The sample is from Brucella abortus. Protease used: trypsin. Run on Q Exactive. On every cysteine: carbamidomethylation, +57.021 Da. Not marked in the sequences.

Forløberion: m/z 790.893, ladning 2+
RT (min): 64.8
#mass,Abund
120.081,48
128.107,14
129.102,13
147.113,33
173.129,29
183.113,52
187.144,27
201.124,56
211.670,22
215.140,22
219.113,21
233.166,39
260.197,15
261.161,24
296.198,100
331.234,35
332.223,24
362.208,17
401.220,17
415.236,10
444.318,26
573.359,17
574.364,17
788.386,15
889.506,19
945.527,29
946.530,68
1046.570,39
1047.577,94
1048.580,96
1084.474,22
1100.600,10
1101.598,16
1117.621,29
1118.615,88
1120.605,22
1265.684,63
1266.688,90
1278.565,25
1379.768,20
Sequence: no reliable match